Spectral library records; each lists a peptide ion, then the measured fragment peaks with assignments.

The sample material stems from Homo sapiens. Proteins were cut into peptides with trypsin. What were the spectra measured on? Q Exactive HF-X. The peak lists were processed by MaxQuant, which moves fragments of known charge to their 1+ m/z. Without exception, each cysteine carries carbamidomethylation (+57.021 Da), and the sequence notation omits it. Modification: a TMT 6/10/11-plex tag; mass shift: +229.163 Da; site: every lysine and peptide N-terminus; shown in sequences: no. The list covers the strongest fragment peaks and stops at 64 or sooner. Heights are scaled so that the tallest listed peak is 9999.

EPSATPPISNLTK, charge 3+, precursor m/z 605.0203
[
  pk 101.071 611
  pk 102.055 707 [immonium E]
  pk 110.071 6093
  pk 120.081 2091
  pk 136.076 3261
  pk 159.092 2447
  pk 169.134 746
  pk 175.119 2011
  pk 183.149 1796
  pk 230.170 9999 [intact tag]
  pk 248.181 1986
  pk 280.202 720
  pk 308.197 1041 [int(PPI)]
  pk 331.218 603 [a1]
  pk 343.254 1167
  pk 359.212 3634 [b1]
  pk 376.276 9078 [y1]
  pk 377.218 625
  pk 395.229 825 [int(PPIS)]
  pk 398.213 749
  pk 414.292 718
  pk 447.313 3376
  pk 473.329 1375
  pk 477.324 7504 [y2]
  pk 489.360 1808
  pk 543.296 1498 [b3]
  pk 560.361 706
  pk 560.397 3428
  pk 586.340 1519 [a4]
  pk 590.408 1814 [y3]
  pk 599.373 589
  pk 614.335 3625 [b4]
  pk 629.320 1115
  pk 629.380 620
  pk 647.319 1438
  pk 659.466 1430
  pk 671.357 1843
  pk 688.392 772
  pk 697.372 7243 [b5-H2O]
  pk 700.419 2141
  pk 704.451 1131 [y4]
  pk 715.383 7928 [b5]
  pk 756.482 762
  pk 766.429 735
  pk 785.411 1756
  pk 791.483 3122 [y5]
  pk 799.487 1116
  pk 828.939 798
  pk 843.439 896
  pk 1001.619 934 [y7]
  pk 1098.671 2943 [y8]
  pk 1108.649 1073
  pk 1150.688 1232
  pk 1265.715 6565
  pk 1373.768 1232
  pk 1374.778 3063
  pk 1402.774 1943
  pk 1531.818 2080
  pk 1617.864 1170
  pk 1628.842 738
  pk 1645.858 4651
  pk 1657.891 868
  pk 1813.006 4167
  pk 2007.178 2795
]
Certainty: almost certain, 99%

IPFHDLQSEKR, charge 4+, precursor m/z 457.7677
[
  pk 101.071 1067 [immonium Q]
  pk 102.055 813 [immonium E]
  pk 110.071 9999 [immonium H]
  pk 112.087 517 [immonium R-NH3]
  pk 120.081 702 [immonium F]
  pk 136.076 2641
  pk 141.102 310
  pk 158.092 453 [y1-NH3]
  pk 159.092 361
  pk 159.113 386
  pk 173.150 291
  pk 175.119 2208 [y1]
  pk 176.160 303
  pk 180.102 310
  pk 201.123 724
  pk 202.086 299
  pk 213.354 586
  pk 215.139 329
  pk 230.170 4365 [intact tag]
  pk 240.098 276
  pk 241.082 747
  pk 247.108 2690
  pk 248.181 461
  pk 253.093 732
  pk 255.109 380
  pk 258.109 781
  pk 265.118 836
  pk 275.103 662
  pk 292.129 376
  pk 308.160 289
  pk 315.259 1535 [a1]
  pk 343.173 437
  pk 343.254 5161 [b1]
  pk 354.166 342
  pk 359.212 784
  pk 376.275 5400
  pk 386.214 497
  pk 403.161 867
  pk 429.302 363
  pk 440.307 746 [b2]
  pk 472.297 711
  pk 475.344 867
  pk 486.815 392
  pk 523.344 615
  pk 532.378 799 [y2]
  pk 544.366 327
  pk 559.382 906 [a3]
  pk 562.376 1545
  pk 585.380 393
  pk 587.377 2186 [b3]
  pk 738.471 1177
  pk 741.481 345
  pk 742.481 364
  pk 759.453 327
  pk 771.509 397
  pk 839.462 1136 [b5]
  pk 896.600 5663
  pk 946.493 503
  pk 949.502 289
  pk 989.595 1521 [y6]
  pk 1088.669 314
  pk 1104.622 1758 [y7]
  pk 1216.782 421
  pk 1241.682 652 [y8]
]
Certainty: almost certain, 99%